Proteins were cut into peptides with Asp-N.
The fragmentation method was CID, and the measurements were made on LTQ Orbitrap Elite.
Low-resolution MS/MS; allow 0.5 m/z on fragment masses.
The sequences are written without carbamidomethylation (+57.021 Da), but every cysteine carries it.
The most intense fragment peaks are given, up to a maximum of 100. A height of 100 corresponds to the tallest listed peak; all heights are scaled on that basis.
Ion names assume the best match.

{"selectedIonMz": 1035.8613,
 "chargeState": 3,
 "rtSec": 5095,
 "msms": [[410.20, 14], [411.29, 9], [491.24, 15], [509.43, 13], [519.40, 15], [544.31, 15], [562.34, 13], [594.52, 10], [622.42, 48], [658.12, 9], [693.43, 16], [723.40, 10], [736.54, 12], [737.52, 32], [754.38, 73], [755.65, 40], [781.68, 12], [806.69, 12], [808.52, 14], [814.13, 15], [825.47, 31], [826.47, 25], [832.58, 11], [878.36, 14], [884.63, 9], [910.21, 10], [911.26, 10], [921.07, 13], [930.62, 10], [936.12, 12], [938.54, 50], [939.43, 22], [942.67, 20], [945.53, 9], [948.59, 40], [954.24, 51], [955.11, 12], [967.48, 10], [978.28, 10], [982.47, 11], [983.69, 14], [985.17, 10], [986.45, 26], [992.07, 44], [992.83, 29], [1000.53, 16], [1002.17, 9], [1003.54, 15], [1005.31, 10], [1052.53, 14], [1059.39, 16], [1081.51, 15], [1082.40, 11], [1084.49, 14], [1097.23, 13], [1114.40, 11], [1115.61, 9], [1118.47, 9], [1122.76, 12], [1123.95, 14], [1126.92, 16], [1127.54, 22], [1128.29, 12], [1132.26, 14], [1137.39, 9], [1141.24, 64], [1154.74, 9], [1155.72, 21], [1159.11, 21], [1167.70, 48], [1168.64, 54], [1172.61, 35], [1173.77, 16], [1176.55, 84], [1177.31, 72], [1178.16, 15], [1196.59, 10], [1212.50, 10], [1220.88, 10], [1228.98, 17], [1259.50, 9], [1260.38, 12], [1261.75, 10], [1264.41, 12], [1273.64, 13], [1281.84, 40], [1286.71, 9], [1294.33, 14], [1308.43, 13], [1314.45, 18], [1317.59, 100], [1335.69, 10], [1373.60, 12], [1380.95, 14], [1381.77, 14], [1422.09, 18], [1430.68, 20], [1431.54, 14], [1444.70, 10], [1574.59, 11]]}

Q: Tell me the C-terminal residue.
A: N = asparagine.

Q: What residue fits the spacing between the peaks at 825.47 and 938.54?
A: A gap of 113.07 fits leucine or isoleucine (L/I), residue mass 113.08.

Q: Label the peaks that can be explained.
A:
544.31,y5
754.38,y7
825.47,y8
938.54,y9
1212.50,y11
967.48,y18++
1294.33,y24++
519.40,b4
1059.39,b9
1172.61,b10
1259.50,b11
1373.60,b12
1444.70,b13
1084.49,b19++
1141.24,b20++
1176.55,b21++
1281.84,b23++
1317.59,b24++
1430.68,b26++
954.24,b26+++
992.07,b27+++
1167.70,b21-H2O++
939.43,y9 iso1
1173.77,b10 iso1

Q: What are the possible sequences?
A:
- EKFNPSEKVISNASCTTNCLAPLAKVIN	confident, 99%

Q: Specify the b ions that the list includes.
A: b4, b9, b10, b11, b12, b13, b19, b20, b21, b23, b24, b26 and b27.

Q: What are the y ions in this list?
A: y5, y7, y8, y9, y11, y18 and y24.

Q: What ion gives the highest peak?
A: That peak, m/z 1317.59, is b24++: the first 24 residues (EKFNPSEKVISNASCTTNCLAPLA), charge 2+.